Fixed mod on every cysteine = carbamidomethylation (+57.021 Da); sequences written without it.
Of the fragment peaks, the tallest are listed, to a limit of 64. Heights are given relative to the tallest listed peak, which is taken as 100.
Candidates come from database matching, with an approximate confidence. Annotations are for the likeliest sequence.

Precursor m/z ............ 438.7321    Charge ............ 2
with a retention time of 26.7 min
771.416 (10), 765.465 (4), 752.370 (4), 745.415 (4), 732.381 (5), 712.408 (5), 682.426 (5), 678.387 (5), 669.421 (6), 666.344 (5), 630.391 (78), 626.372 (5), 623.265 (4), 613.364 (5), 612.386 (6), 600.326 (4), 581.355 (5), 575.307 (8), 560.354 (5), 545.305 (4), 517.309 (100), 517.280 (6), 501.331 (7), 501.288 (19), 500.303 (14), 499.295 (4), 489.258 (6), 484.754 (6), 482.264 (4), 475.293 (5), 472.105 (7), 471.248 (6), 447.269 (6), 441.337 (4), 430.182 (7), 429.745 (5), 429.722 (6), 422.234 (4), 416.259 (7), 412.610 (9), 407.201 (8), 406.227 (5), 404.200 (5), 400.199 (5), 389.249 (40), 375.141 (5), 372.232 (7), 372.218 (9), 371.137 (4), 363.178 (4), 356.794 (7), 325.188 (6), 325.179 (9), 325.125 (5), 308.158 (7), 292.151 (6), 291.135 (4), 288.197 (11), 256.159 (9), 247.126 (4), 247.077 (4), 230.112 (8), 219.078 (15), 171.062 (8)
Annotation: 219.078 = a2, 230.112 = QT internal, 247.077 = b2, 372.218 = y3-NH3, 389.249 = y3, 429.722 = precursor-H2O++, 499.295 = y4-H2O, 517.309 = y4, 612.386 = y5-H2O, 613.364 = y5-NH3, 630.391 = y5
Sequence: DMIQTLR
Assignment confidence: 75%
Alternative assignments: none of these (25%)
Precursor neutral mass: 875.450 Da

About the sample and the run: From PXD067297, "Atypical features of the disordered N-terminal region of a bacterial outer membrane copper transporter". The sample comes from Caulobacter vibrioides NA1000. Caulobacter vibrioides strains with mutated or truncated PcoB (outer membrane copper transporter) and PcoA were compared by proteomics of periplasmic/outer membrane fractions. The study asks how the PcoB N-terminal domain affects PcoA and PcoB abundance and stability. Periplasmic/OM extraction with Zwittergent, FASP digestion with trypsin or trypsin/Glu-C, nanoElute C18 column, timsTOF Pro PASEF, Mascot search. Conditions of this sample: strain: NA1000; medium: PYE. Protein digestion was performed with trypsin. The experiment used timsTOF Pro as its mass spectrometer.